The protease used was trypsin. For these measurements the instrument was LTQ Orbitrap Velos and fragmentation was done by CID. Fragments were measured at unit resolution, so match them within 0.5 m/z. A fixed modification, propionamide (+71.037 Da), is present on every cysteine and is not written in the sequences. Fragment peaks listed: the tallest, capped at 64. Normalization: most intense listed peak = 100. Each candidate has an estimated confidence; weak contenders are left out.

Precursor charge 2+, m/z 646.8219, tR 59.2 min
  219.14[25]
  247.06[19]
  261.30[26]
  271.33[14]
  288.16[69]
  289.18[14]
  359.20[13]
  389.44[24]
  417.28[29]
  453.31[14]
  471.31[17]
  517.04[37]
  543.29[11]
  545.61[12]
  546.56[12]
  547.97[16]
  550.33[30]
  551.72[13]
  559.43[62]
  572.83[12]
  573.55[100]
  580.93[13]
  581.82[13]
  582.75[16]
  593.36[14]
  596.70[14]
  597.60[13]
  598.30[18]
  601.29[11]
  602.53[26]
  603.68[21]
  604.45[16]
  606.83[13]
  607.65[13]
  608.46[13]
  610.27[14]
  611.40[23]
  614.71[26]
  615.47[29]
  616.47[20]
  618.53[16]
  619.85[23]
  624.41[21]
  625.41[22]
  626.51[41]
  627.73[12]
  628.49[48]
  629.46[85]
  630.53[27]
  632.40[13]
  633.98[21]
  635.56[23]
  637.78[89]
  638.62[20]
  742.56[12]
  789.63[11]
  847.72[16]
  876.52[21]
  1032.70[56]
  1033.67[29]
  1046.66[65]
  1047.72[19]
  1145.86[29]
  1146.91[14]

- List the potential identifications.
  FVGIKDEDQLE
Chance of being right: 98%

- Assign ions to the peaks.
  m/z 573.55: y10++ or b10++
m/z 637.78: p-H2O++
m/z 1046.66: y9
m/z 1032.70: b9
m/z 517.04: b9++
m/z 417.28: b4
m/z 615.47: y5-H2O
m/z 1145.86: y10 or b10
m/z 1033.67: b9 M+1
m/z 261.30: y2
m/z 389.44: y3 or a4
m/z 876.52: y7
m/z 1047.72: y9 M+1
m/z 545.61: b5
m/z 789.63: b7